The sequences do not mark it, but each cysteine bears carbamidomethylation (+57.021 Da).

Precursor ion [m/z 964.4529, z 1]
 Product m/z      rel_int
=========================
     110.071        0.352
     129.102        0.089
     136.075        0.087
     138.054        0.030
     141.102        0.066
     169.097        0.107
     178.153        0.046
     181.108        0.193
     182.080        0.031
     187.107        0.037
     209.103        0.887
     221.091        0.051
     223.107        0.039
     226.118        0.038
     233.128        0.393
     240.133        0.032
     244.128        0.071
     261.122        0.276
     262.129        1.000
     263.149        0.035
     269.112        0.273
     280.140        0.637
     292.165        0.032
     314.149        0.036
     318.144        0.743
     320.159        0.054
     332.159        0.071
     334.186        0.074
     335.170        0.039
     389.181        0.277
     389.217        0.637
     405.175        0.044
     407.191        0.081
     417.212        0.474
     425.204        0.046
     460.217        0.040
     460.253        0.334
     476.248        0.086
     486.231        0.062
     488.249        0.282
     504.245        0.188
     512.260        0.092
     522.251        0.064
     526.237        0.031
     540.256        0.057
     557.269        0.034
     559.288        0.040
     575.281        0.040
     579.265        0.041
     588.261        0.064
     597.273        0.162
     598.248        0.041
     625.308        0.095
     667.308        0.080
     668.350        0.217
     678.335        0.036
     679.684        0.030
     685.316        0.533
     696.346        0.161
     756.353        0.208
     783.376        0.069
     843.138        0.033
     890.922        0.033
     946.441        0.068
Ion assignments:
182.08: y1
269.11: y2
425.20: y4
588.26: y5
685.32: y6
756.35: y7
209.10: b2
280.14: b3
540.26: b5
597.27: b6
696.35: b7
783.38: b8
407.19: y4-H2O
667.31: y6-H2O
522.25: b5-H2O
579.27: b6-H2O
678.34: b7-H2O
181.11: a2
512.26: a5
668.35: a7
946.44: prec-H2O
226.12: internal GVS-H2O
240.13: internal AAP
244.13: internal GVS
318.14: internal PYG
320.16: internal YGV
332.16: internal APY
389.18: internal APYG
417.21: internal PYGV
504.25: internal PYGVS
110.07: immonium H
136.08: immonium Y
Best match: HAAPYGVSY
Est. probability: 99%
Intensity explained: 60%
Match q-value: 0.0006
Protein: BAH and coiled-coil domain-containing protein 1 (BAHCC1, Q9P281)
Protein positions: 433-441
Neutral mass: 963.446 Da
Stretches of unproven order: H1-A2

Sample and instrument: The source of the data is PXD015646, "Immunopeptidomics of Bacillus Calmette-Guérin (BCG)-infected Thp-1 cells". Conditions of this sample: organism: Homo sapiens infected with Mycobacterium bovis BCG; strain: THP-1; material: macrophage-like cells (PMA-differentiated); treatment: infection with BCG-GFP; extract: HLA class I-bound peptides (W6/32 immunoprecipitation); fraction: pooled even HPLC fractions. Proteolytic digestion was not part of the sample preparation. Instrument for these spectra: Orbitrap Fusion Lumos.